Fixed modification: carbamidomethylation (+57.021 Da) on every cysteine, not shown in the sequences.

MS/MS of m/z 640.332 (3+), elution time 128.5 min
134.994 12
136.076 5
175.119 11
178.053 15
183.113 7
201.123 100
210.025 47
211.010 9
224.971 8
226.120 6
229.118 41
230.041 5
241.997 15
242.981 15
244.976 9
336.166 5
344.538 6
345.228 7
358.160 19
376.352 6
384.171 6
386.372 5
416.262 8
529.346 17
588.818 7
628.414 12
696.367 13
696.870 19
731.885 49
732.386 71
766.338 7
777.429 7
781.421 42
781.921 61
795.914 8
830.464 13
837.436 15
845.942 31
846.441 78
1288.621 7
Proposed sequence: DLEVASQPQVSDVLAVAR with a sodium ion in place of a proton (+21.982 Da) (unlocalised)
Probability correct: 90%
Could also be: none found
Protein match: Pyruvate dehydrogenase E1 component subunit beta (C3747_20g79, A0A2V2XA32)
Location: 326-343
Organism: Trypanosoma cruzi
Precursor neutral mass: 1917.974 Da
Peak identities:
134.994 12 (?)
136.076 5 (?)
175.119 11 (y1)
178.053 15 (?)
183.113 7 (?)
201.123 100 (a2)
210.025 47 (?)
211.010 9 (?)
224.971 8 (?)
226.120 6 (QP internal)
229.118 41 (b2)
230.041 5 (?)
241.997 15 (?)
242.981 15 (?)
244.976 9 (?)
336.166 5 (?)
344.538 6 (?)
345.228 7 (y3)
358.160 19 (b3)
376.352 6 (?)
384.171 6 (?)
386.372 5 (?)
416.262 8 (y4)
529.346 17 (y5)
588.818 7 (y11^2)
628.414 12 (y6)
696.367 13 (y13^2)
696.870 19 (y13^2+i)
731.885 49 (y14^2)
732.386 71 (y14^2+i)
766.338 7 (?)
777.429 7 (?)
781.421 42 (y15^2)
781.921 61 (y15^2+i)
795.914 8 (?)
830.464 13 (?)
837.436 15 (y16-NH3^2)
845.942 31 (y16^2)
846.441 78 (?)
1288.621 7 (?)

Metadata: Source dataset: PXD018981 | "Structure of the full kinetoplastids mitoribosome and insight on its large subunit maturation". Organisms in this study: Leishmania tarentolae and Trypanosoma cruzi cruzi. Proteolysis: trypsin. The experiment used Q Exactive as its mass spectrometer.